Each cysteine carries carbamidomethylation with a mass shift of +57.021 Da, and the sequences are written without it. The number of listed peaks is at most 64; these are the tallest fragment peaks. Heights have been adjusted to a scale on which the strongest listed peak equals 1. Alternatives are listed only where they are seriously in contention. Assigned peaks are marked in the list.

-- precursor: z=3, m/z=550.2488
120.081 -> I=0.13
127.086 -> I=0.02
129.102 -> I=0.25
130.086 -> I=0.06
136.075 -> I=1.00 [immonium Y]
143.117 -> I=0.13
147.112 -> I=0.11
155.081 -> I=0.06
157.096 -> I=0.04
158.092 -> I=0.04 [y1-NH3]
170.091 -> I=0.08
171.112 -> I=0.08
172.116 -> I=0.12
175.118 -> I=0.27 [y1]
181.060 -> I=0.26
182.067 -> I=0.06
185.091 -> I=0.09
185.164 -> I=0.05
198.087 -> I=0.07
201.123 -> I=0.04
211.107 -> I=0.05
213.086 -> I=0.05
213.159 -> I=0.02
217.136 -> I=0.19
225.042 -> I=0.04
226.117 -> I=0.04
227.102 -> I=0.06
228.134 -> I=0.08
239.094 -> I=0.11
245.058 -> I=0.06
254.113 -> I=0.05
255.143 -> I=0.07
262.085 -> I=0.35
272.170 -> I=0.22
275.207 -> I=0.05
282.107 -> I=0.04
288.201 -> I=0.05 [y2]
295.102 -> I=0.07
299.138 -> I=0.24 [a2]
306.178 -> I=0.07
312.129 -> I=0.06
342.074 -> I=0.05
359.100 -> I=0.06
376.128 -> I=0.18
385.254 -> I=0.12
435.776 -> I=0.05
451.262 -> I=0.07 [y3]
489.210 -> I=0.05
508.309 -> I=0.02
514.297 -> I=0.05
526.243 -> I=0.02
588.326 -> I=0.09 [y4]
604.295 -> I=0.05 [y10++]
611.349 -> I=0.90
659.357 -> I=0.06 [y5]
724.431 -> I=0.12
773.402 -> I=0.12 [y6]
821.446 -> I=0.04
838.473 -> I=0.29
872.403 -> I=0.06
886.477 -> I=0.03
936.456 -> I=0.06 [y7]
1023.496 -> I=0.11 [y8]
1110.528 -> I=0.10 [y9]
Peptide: YYDPSSYNAHYLR
Confidence: confident, 99%
Molecular formula: C76H101N19O23; Theoretical neutral mass: 1647.7318 Da; Bonds covered: 10 of 12; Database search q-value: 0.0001; Observed mass: 1647.725 Da

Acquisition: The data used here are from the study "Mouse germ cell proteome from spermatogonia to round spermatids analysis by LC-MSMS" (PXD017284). The biological material was derived from Mus musculus. Digest: trypsin. The instrument was Q Exactive HF, and the fragmentation method was HCD.